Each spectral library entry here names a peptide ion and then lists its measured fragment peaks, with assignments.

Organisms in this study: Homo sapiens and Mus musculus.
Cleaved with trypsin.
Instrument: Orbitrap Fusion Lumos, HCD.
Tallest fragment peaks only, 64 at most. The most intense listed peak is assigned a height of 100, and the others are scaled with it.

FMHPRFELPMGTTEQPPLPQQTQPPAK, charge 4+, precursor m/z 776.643
178.281 6
183.149 5
195.113 4 PP internal
226.118 11 QP internal
231.097 4 TE internal
240.098 4
280.202 10
308.197 25 PPL internal
315.203 6 y3
354.177 8 PQQ internal
359.156 4 TEQ internal
394.245 4 y4-18
412.255 52 y4
416.175 17 b3
489.257 7 y9-17^2
497.770 63 y9^2
503.909 5
509.913 4
529.766 5 b8^2
552.928 4
578.292 4 b9^2
583.284 10 PQQTQ internal
633.967 4 b16^3
641.362 10 y6
643.812 4 b10^2
651.364 82 y12^2
672.323 8 b11^2
713.842 8 b12-18^2
722.847 16 b12^2
745.319 9
752.394 4 y7-17
755.361 5
762.868 7
764.365 15 b13-18^2
769.420 16 y7
773.371 10 b13^2
828.887 12 b14-18^2
837.892 23 b14^2
846.405 13
880.452 4 y8-17
887.923 6
890.473 8
892.916 10 b15-18^2
897.478 7 y8
901.921 74 b15^2
945.440 9 b7
950.448 6 b16^2
975.998 4
977.508 4 y9-17
994.531 100 y9
998.973 5 b17^2
1026.546 8
1055.515 12 b18^2
1058.523 31 b8
1107.616 6 y10
1125.613 4
1204.667 20 y11
1259.611 4
1286.617 8 b10
1301.719 13 y12
1343.638 5 b11
1387.666 11
1674.774 7 b14
1802.833 14 b15
Confidence in the match: very strong, 99%

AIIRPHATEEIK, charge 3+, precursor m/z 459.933
147.113 20 y1
157.134 54 a2
178.279 2
185.129 9 b2
231.098 3 TE internal
235.119 4 PH internal
242.187 3 y2-18
249.160 3
253.166 7
259.093 3 EE internal
260.197 28 y2
270.193 5 IR internal
295.201 3
330.719 22
344.717 15 b6^2
360.141 6 TEE internal
366.238 2
371.229 3 y3-18
380.235 6 b7^2
389.240 3 y3
403.220 3
421.754 4 b8-18^2
430.759 7 b8^2
431.178 3 ATEE internal
436.255 7 y11^3
453.743 2 y8-18^2
453.930 3 precursor-18^3
454.314 5 b4
462.744 4 y8^2
467.741 16
476.310 7
481.283 3
486.276 7 b9-18^2
495.281 14 b9^2
497.357 2
504.304 3 IRPH internal
510.286 3
518.283 4 y4
524.284 7
540.794 10 y9^2
542.271 3
545.805 5
550.796 5 b10-18^2
559.802 22 b10^2
575.341 3
588.331 8 y10-18^2
597.336 100 y10^2
619.330 12 y5
653.878 17 y11^2
660.431 2 a6
665.289 3 PHATEE internal
688.426 11 b6
690.368 12 y6
759.462 4 b7
805.433 5
821.390 3
849.421 3
906.477 5 y8-18
924.478 10 y8
934.474 27
989.553 2 b9
1019.563 4
1047.557 13
1118.594 6 b10
Confidence in the match: very strong, 99%

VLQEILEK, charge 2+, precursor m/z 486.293
147.113 24 y1
159.092 4
173.092 11
173.128 5
178.272 5
178.282 8
185.165 86 a2
190.118 12
199.180 3
201.123 7
207.113 9
213.160 22 b2
219.149 3
240.134 5
242.150 6 LQ internal
243.134 6 EI internal
244.166 7
258.108 12 QE internal
258.145 13 y2-18
260.197 20
276.155 15 y2
286.177 8
298.176 4
303.203 5
326.172 4
354.166 5
356.218 4 EIL internal
365.197 4
371.192 13 LQE internal
371.211 9 y6-18^2
372.188 4
380.215 6 y6^2
387.151 6
389.239 20 y3
411.259 4
436.758 6 y7^2
437.734 4
451.733 7
466.263 5
467.250 6
468.247 4
484.276 8 LQEI internal
502.323 19 y4
521.235 5
538.262 4
556.271 8
557.365 4
593.277 4
613.317 4
613.358 4 y5-18
620.353 4
630.808 27
631.365 33 y5
652.331 6
669.355 12
724.381 5
737.417 12
741.412 18 y6-18
742.397 47 y6-17
759.422 100 y6
765.400 9
779.355 5
808.453 9
872.505 42 y7
Confidence in the match: very strong, 99%

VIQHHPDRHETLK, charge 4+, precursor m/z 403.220
147.113 49 y1
156.076 8
178.053 8
178.281 31
185.165 100 a2
210.025 14
213.160 14 b2
220.119 18
221.103 30
225.123 13
242.150 13 IQ internal
247.130 13 HH-28 internal
248.114 30
249.098 44
258.099 34
260.197 17 y2
266.125 20 QH internal
275.125 56 HH internal
313.071 9
358.162 11
359.667 8
361.245 16 y3
368.673 11
379.209 25 IQH internal
385.174 21
386.157 23
392.227 12 y6^2
394.842 8
419.218 11
460.569 20
460.900 34
488.273 12
489.760 8
498.268 86 y8^2
504.267 15 y12^3
506.246 9 HPDR internal
510.725 14
516.268 9 IQHH internal
551.749 8
552.246 21
557.790 14 y9-18^2
560.755 10
561.250 17
566.797 69 y9^2
575.777 17
603.798 8
617.298 16
626.804 15
635.326 31 y10^2
690.352 9 y11-18^2
690.843 8 y11-17^2
691.850 9
699.353 14 y11^2
718.329 14
736.338 18 PDRHET internal
783.448 11 y6
821.429 12
849.421 19
855.378 10
867.433 16
898.477 9 y7
977.516 16 y8-18
995.527 98 y8
1132.580 8 y9
Confidence in the match: very strong, 99%